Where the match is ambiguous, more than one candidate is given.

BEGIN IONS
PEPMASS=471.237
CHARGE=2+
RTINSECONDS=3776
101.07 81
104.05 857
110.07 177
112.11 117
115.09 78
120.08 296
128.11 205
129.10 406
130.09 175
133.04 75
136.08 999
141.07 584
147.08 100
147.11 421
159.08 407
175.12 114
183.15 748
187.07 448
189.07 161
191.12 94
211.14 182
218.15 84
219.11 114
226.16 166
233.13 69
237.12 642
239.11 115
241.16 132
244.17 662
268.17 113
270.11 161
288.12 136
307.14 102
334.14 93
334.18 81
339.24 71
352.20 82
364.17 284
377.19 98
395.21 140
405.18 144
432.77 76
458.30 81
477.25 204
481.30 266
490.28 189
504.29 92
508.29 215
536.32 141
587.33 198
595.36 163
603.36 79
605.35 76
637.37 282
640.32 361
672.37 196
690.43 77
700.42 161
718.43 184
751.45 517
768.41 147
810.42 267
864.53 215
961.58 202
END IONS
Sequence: MGIYLGC[Carbamidomethyl]K
Reliability: 90%
Modifications: carbamidomethylation on C7; Chemical formula: C41H68N10O11S2; Bonds covered: 7 of 7; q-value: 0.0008; Precursor neutral mass: 940.459 Da
Identified fragments: y1 at 147.11, y2 at 307.14, y3 at 364.17, y4 at 477.25, y5 at 640.32, y7 at 810.42, b2 at 189.07, y1-18 at 129.10, y1-17 at 130.09, imm. M at 104.05, imm. C(cam) at 133.04, imm. Y at 136.08
Looks chimeric with: ADTYPIGVHTLPK, 3+, precursor 471.26. Ions: b2 at 187.07, y2 at 244.17, b3 at 288.12, y4 at 458.30, y5 at 595.36, y7 at 751.45, y8 at 864.53, y9 at 961.58

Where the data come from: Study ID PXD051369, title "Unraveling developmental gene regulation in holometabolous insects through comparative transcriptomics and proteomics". The sample is from Bombyx mori. Sample details: material: whole animal; time: pupa, day 3 post-pupation; stage: pupa. Enzymatic digestion was performed using trypsin. The spectra come from Orbitrap Exploris 480, and fragmentation was by HCD.